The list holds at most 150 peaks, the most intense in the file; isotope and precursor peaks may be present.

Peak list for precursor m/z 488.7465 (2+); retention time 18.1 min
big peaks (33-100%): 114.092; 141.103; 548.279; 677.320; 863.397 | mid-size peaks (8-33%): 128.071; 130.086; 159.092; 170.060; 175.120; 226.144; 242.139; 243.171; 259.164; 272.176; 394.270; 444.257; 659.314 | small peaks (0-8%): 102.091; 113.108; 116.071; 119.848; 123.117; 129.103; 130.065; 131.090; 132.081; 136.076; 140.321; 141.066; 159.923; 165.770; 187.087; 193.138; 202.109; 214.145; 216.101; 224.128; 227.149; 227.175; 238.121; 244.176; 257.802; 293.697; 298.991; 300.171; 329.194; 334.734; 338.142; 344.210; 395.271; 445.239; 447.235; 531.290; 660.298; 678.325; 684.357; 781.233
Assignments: 175.120 = y1; 447.235 = y4; 548.279 = y5; 677.320 = y6; 863.397 = y7; 300.171 = b2; 659.314 = y6-H2O; 660.298 = y6-NH3; 272.176 = a2; 159.092 = imm W; 678.325 = y6 M+1
Leading candidate: IWETGTNR (confidence 99%)
Mods: none | Formula: C42H65N13O14 | Theoretical neutral mass: 975.4774 Da | Explained intensity: 41% | Bonds covered: 5 of 7 | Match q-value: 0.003 | Protein match: Uncharacterized protein (ACA1_253470, L8HAX9) | Location: 44-51 | Measured neutral mass: 975.478 Da | Order taken from the database: G5-N7

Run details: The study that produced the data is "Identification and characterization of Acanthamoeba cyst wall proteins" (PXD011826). In terms of species, the sample is from Acanthamoeba castellanii str. Neff. The sample: strain: Neff; material: purified mature cyst walls. Protein digestion was performed with trypsin.